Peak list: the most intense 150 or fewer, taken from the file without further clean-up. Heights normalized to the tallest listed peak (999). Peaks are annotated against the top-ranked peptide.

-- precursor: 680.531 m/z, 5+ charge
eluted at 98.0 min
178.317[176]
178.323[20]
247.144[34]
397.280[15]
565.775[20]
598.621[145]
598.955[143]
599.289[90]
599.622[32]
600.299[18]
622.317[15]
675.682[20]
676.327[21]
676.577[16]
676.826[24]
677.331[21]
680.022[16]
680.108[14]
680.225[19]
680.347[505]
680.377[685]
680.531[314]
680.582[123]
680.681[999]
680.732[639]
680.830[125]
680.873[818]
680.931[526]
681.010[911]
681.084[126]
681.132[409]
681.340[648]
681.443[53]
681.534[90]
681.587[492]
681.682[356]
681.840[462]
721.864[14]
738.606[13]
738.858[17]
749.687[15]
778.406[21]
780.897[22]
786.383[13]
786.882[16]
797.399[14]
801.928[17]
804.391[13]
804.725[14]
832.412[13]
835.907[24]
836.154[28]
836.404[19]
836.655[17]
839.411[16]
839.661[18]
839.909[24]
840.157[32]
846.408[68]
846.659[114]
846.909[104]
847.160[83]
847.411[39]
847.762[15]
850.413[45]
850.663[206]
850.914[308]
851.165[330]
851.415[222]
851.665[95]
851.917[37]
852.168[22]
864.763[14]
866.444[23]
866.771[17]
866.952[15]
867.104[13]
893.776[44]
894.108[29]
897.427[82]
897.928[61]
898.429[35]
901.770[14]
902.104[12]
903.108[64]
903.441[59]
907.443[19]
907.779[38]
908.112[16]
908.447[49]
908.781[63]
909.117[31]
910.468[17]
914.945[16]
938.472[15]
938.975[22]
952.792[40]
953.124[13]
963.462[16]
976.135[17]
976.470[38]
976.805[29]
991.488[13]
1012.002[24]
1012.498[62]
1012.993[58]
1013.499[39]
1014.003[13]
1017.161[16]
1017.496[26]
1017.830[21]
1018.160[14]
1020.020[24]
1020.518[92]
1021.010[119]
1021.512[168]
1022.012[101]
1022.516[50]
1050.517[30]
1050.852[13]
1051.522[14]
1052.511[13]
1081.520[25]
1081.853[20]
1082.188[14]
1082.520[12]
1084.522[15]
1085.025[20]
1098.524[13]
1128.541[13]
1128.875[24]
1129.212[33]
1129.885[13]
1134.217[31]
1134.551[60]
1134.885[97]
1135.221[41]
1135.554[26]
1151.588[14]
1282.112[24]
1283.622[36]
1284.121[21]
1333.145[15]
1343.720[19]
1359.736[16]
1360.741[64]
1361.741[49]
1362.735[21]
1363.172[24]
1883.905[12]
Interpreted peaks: 786.383 = z14²⁺; 1017.161 = z26³⁺; 963.462 = b16²⁺; 914.945 = c15²⁺; 1084.522 = c18²⁺; 804.391 = c20³⁺; 976.135 = c25³⁺; 897.427 = b15-H2O²⁺; 680.531 = precursor⁵⁺; 850.413 = precursor⁴⁺; 680.732 = precursor⁵⁺ iso1; 680.931 = precursor⁵⁺ iso2; 681.132 = precursor⁵⁺ iso3; 786.882 = z14²⁺ iso1; 804.725 = c20³⁺ iso1; 897.928 = b15-H2O²⁺ iso1; 898.429 = b15-H2O²⁺ iso2; 976.470 = c25³⁺ iso1; 976.805 = c25³⁺ iso2; 1017.496 = z26³⁺ iso1; 1017.830 = z26³⁺ iso2; 1018.160 = z26³⁺ iso3; 1085.025 = c18²⁺ iso1
Sequence: SM(ox)VEWHGIPYYHVPVNPQDKEPAFAEVSR
Reliability: 90%
Elemental formula: C155H224N40O45S
Explained intensity: 17%
Bond coverage: 6 of 28
Precursor neutral mass: 3397.619 Da
Residues whose order the peaks leave open: S1-V3, E4-V15, P17-Q18, D19-K20, E21-A25, E26-R29

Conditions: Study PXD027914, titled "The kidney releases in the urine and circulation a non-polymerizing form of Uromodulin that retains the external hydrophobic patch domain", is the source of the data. Conditions of this sample: organism: Homo sapiens; method: Orbitrap Fusion Lumos, trypsin digest, EThcD. Enzymatic digestion was performed using trypsin. These are EThcD spectra.